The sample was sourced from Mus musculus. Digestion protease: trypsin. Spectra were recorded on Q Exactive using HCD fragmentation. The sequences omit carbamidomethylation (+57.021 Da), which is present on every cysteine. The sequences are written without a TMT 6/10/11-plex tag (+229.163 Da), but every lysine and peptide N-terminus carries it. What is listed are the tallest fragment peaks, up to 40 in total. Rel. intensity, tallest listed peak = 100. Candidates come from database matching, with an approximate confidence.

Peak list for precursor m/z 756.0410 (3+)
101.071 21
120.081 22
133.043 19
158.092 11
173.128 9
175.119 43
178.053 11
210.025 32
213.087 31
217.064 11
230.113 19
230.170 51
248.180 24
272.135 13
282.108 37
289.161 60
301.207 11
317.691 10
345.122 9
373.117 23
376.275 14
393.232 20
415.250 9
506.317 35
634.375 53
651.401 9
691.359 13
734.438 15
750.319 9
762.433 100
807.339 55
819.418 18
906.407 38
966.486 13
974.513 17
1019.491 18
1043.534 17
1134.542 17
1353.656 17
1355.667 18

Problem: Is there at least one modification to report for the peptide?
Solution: No reportable modification.

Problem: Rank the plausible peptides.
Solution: YLQQPDCLLVGTNMDNR (confident, 99%)

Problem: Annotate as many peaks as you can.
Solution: 101.07 imm Q; 133.04 imm C(cam); 158.09 y_1-NH3; 175.12 y_1; 213.09 int. PD; 230.17 cleaved tag; 272.14 y_2-NH3; 289.16 y_2; 373.12 int. PDC; 393.23 b_1; 506.32 b_2; 634.38 b_3; 734.44 a_4; 750.32 y_6; 762.43 b_4; 807.34 y_7; 906.41 y_8; 974.51 b_6; 1019.49 y_9; 1134.54 b_7

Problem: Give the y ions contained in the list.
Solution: y1, y2, y6, y7, y8 and y9.